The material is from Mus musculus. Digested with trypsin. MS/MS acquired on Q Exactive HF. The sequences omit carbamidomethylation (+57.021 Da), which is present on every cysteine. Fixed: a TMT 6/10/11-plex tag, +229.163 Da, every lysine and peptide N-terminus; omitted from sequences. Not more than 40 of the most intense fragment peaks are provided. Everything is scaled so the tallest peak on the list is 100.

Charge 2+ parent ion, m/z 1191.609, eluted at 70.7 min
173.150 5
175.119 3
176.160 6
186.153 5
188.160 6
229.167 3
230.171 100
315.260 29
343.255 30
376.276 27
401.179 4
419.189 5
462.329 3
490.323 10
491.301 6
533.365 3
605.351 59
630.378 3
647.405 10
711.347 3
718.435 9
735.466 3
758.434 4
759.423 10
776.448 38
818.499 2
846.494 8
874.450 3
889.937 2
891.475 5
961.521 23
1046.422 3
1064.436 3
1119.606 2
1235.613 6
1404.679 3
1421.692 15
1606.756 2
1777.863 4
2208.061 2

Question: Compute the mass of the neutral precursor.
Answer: Using (m/z − 1.00728) × 2, the mass is 2381.203 Da.

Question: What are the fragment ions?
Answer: 376.28 -> y1+; 491.30 -> y2+; 647.41 -> y3+; 776.45 -> y4+; 891.48 -> y5+; 1235.61 -> y8+; 1421.69 -> y9+; 711.35 -> y9++; 1777.86 -> y12+; 343.26 -> b1+; 490.32 -> b2+; 605.35 -> b3+; 718.44 -> b4+; 846.49 -> b5+; 961.52 -> b6+; 1606.76 -> b11+; 630.38 -> y3-NH3+; 758.43 -> y4-H2O+; 759.42 -> y4-NH3+; 874.45 -> y5-NH3+; 315.26 -> a1+; 462.33 -> a2+; 818.50 -> a5+; 401.18 -> int(DER); 230.17 -> whole tag

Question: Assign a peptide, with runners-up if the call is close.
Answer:
1. IFDLQDWSQEDERDK: firm

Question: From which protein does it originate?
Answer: Succinate--CoA ligase [ADP-forming] subunit beta, mitochondrial (Sucla2, Q9Z2I9), residues 288 to 302.

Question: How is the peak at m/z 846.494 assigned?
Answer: The peak at m/z 846.494 belongs to b5+, i.e. the first 5 residues (IFDLQ), charge 1+.